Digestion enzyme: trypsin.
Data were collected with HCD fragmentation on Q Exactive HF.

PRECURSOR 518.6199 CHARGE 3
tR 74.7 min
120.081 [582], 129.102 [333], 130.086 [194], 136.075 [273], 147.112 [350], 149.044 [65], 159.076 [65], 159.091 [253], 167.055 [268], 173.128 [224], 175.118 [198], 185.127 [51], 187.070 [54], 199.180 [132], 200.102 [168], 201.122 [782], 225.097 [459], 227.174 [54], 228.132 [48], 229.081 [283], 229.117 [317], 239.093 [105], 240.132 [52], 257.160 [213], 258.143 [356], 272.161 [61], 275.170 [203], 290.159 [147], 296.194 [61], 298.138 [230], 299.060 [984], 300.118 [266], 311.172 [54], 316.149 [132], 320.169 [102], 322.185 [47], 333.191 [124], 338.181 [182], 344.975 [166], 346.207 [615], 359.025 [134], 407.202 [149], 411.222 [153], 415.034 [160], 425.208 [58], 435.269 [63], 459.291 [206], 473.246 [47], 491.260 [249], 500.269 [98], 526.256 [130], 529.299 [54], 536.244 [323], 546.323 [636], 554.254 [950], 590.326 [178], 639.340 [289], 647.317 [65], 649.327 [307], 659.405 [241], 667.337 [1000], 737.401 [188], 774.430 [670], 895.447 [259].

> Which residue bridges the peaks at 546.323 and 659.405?
The two peaks differ by 113.082; this matches leucine or isoleucine (L/I), residue mass 113.084.

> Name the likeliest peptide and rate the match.
HSLSELIDISIAQK [confident, 99%]

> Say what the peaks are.
129.102 y1-H2O; 130.086 y1-NH3; 147.112 y1; 173.128 int. SL-CO; 185.127 int. IA; 199.180 int. LI-CO; 200.102 int. AQ; 201.122 int. SL; 225.097 b2; 227.174 int. LI; 229.117 int. ID; 257.160 y2-H2O; 258.143 y2-NH3; 272.161 int. SIA; 275.170 y2; 298.138 int. DIS-H2O; 316.149 int. DIS; 320.169 b3-H2O; 338.181 b3; 346.207 y3; 407.202 b4-H2O; 425.208 b4; 459.291 y4; 526.256 a5; 529.299 y5-NH3; 536.244 b5-H2O; 546.323 y5; 554.254 b5; 639.340 a6; 649.327 b6-H2O; 659.405 y6; 667.337 b6; 774.430 y7; 895.447 b8